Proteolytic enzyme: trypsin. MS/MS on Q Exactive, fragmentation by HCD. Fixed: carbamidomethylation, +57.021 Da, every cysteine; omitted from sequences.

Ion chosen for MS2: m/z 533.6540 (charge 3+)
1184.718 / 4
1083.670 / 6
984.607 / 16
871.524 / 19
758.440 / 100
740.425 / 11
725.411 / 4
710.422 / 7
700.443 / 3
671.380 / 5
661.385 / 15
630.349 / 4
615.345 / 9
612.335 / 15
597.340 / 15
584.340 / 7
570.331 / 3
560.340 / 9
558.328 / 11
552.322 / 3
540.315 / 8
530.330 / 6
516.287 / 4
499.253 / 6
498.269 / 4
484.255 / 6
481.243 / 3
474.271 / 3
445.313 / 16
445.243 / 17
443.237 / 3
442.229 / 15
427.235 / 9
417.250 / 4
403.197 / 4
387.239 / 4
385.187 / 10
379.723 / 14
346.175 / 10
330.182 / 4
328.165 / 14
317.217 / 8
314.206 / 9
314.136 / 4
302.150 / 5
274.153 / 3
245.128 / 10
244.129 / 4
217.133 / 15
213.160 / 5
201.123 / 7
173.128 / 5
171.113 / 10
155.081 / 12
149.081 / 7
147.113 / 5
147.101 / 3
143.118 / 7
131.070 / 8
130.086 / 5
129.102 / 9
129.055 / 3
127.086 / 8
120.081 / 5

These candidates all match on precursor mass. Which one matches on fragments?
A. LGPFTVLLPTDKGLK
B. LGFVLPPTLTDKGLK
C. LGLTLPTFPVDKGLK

A, sequence LGPFTVLLPTDKGLK.

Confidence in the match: 99%
Fragment matches:
147.113  y_1
317.217  y_3
445.313  y_4
560.340  y_5
661.385  y_6
758.440  y_7
379.723  y_7 2+
871.524  y_8
984.607  y_9
1083.670  y_10
1184.718  y_11
171.113  b_2
615.345  b_6
129.102  y_1-H2O
130.086  y_1-NH3
740.425  y_7-H2O
498.269  b_5-H2O
597.340  b_6-H2O
710.422  b_7-H2O
143.118  a_2
127.086  internal GP-CO
155.081  internal GP
173.128  internal TV-CO
201.123  internal TV
213.160  internal VL
217.133  internal PF-CO
244.129  internal DK
245.128  internal PF
302.150  internal GPF
314.136  internal PTD
314.206  internal TVL
328.165  internal PFT-H2O
346.175  internal PFT
403.197  internal GPFT
442.229  internal PTDK
445.243  internal PFTV
499.253  internal PTDKG
558.328  internal PFTVL
612.335  internal PTDKGL
120.081  imm(F)